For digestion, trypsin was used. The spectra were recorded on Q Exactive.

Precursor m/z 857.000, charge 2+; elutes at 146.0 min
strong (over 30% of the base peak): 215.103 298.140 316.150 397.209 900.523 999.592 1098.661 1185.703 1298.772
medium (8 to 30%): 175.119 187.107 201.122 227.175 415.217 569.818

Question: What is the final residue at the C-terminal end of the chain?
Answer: Arginine, i.e. R.

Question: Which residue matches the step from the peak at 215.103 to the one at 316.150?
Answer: The spacing comes out at 101.047. That corresponds to threonine (T), residue mass 101.048.

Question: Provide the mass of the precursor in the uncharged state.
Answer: 1711.985 Da, the result of (m/z minus 1.00728) times 2.

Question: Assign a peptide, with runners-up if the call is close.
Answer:
- DVTVLSVVNAVGSLIAR (99%)

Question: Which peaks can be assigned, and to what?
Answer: 175.119 is y1, 187.107 is a2, 201.122 is VT internal, 215.103 is b2, 227.175 is LI internal, 298.140 is b3-H2O, 316.150 is b3, 397.209 is b4-H2O, 415.217 is b4, 900.523 is y9, 999.592 is y10, 1098.661 is y11, 1185.703 is y12, 1298.772 is y13

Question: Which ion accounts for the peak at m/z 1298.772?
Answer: m/z 1298.772 represents y13, namely the last 13 residues (LSVVNAVGSLIAR), charge 1+.

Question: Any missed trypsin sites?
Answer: No missed cleavages.

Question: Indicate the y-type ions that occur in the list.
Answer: y1, y9, y10, y11, y12 and y13.